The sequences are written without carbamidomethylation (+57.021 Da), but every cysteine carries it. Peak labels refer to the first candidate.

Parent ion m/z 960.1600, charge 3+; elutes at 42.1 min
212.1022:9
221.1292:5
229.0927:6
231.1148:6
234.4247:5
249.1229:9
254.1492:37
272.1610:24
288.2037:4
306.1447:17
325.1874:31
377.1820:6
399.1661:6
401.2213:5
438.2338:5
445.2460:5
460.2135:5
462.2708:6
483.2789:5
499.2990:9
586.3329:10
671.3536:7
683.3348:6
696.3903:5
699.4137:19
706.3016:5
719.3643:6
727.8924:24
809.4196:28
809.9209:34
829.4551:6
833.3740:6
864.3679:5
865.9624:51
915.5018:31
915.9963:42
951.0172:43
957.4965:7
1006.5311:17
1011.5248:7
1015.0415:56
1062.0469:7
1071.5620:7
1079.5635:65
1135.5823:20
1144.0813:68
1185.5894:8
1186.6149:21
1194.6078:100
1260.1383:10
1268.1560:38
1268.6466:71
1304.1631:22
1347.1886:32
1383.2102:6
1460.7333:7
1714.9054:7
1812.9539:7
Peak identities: 288.20 -> y_2+, 499.30 -> y_4+, 586.33 -> y_5+, 699.41 -> y_6+, 957.50 -> y_8+, 727.89 -> y_12++, 809.42 -> y_13++, 865.96 -> y_14++, 915.50 -> y_15++, 951.02 -> y_16++, 1015.04 -> y_17++, 1079.56 -> y_18++, 1144.08 -> y_19++, 1194.61 -> y_20++, 1268.16 -> y_21++, 1347.19 -> y_23++, 272.16 -> b_3+, 719.36 -> y_12-NH3++, 1812.95 -> y_15-NH3+, 1006.53 -> y_17-NH3++, 1135.58 -> y_19-NH3++, 1185.59 -> y_20-H2O++, 254.15 -> b_3-H2O+, 325.19 -> b_4-H2O+, 212.10 -> int(PN), 221.13 -> int(FT-CO), 231.11 -> int(FT-H2O), 249.12 -> int(FT), 306.14 -> int(SAF), 377.18 -> int(ASAF), 809.92 -> y_13++ 13C, 916.00 -> y_15++ 13C, 1268.65 -> y_21++ 13C
Interpretation: LASAFTEEQAVLYNQRVEEISPNIR via the M+1 peak (prob. 90%)
PTMs: none
Protein: Signal recognition particle subunit SRP68 (SRP68, Q9UHB9)
Location: 221-245
Order taken from the database: L1-A2, N14-V17, P22-N23, I24-R25

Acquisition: The sample material stems from Homo sapiens. Sample details: material: lung tissue; clinical group: lung squamous cell carcinoma tumor; method: label-free LC-MS/MS, Q Exactive, basic reversed-phase fractionation; fraction: bRPLC fraction 11. Digestion protease: trypsin. Which fragmentation method? HCD.